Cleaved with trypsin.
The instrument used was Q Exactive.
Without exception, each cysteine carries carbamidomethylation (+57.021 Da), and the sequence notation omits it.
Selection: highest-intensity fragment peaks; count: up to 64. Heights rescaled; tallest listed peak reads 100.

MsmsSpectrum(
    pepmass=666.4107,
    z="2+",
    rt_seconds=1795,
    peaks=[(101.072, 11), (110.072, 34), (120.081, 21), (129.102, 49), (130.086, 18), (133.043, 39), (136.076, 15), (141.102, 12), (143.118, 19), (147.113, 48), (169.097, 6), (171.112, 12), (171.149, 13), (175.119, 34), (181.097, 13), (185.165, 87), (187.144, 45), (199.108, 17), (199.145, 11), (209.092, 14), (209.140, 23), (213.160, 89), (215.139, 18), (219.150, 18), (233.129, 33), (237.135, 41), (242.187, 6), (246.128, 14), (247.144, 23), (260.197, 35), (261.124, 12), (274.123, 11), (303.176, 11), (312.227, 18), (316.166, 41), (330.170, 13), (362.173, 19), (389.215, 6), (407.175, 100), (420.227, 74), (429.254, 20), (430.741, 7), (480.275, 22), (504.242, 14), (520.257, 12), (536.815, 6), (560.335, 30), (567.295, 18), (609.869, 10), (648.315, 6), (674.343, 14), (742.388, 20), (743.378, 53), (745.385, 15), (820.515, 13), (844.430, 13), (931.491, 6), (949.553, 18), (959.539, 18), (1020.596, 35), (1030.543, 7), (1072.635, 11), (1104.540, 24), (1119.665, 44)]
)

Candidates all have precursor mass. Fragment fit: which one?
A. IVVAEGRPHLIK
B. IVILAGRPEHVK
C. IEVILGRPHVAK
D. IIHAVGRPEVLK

A, namely IVVAEGRPHLIK. The b and y ions that match come to 14 for A, 5 for B, 2 for C and 5 for D.

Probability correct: 99%
Fragment matches:
m/z 147.11: y1
m/z 260.20: y2
m/z 820.52: y7
m/z 949.55: y8
m/z 1020.60: y9
m/z 1119.67: y10
m/z 560.34: y10++
m/z 609.87: y11++
m/z 213.16: b2
m/z 312.23: b3
m/z 959.54: b9
m/z 480.28: b9++
m/z 1072.64: b10
m/z 536.82: b10++
m/z 129.10: y1-H2O
m/z 130.09: y1-NH3
m/z 242.19: y2-H2O
m/z 185.17: a2
m/z 110.07: Imm-H